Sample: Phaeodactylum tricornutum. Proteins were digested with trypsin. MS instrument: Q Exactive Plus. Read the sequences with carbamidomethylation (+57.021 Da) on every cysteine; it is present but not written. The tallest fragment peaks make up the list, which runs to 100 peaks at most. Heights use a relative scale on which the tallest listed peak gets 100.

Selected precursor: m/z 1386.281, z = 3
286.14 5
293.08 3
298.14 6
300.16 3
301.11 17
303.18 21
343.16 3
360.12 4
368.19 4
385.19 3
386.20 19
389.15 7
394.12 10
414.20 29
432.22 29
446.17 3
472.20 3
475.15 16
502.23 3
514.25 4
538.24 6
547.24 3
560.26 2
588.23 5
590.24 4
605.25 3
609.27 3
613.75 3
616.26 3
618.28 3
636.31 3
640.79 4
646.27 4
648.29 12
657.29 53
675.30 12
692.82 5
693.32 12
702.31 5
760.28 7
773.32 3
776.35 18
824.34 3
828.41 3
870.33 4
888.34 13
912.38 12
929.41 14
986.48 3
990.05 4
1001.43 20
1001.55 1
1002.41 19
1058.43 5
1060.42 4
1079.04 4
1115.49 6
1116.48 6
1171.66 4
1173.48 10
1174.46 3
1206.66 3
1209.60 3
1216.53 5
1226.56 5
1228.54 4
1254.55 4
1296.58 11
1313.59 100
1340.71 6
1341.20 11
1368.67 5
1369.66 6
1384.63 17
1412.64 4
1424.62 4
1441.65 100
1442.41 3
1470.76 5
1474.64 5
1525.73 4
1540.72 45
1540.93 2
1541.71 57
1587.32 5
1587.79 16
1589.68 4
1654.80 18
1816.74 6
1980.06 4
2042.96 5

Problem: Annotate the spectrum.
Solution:
303.18 → y2+ +QR
432.22 → y3+ +E
547.24 → y4+ +D
618.28 → y5+ +A
675.30 → y6+ +G
776.35 → y7+ +T
929.41 → y8+ +H(+15.99)
1115.49 → y9+ +W
1216.53 → y10+ +T
1313.59 → y11+ +P
657.29 → y11++
1384.63 → y12+ +A
692.82 → y12++
1441.65 → y13+ +G
1540.72 → y14+ +V
301.11 → b4+
414.20 → b5+ +L
773.32 → b8+ +PM(+15.99)D
888.34 → b9+ +D
1001.43 → b10+ +I
1058.43 → b11+ +G
1173.48 → b12+ +D
1816.74 → b18+
912.38 → y8-NH3+
1296.58 → y11-NH3+
648.29 → y11-H2O++
1424.62 → y13-NH3+
1541.71 → y28-NH3++
824.34 → b9-CH4SO+
870.33 → b9-H2O+
386.20 → a5+
286.14 → int. GDL
300.16 → int. EGL
343.16 → int. GGDL
360.12 → int. PM(+15.99)D
385.19 → int. PTW
389.15 → int. LDC
446.17 → int. GLDC
472.20 → int. NEEV
475.15 → int. PM(+15.99)DD
502.23 → int. LDCL
538.24 → int. PTWH(+15.99)
588.23 → int. PM(+15.99)DDI

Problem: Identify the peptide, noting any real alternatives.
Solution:
  AGGDLPM(+15.99)DDIGDATNEEVEGLDCLIVGAPTWH(+15.99)TGADEQR 85%

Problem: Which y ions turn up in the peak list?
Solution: y2, y3, y4, y5, y6, y7, y8, y9, y10, y11, y12, y13 and y14.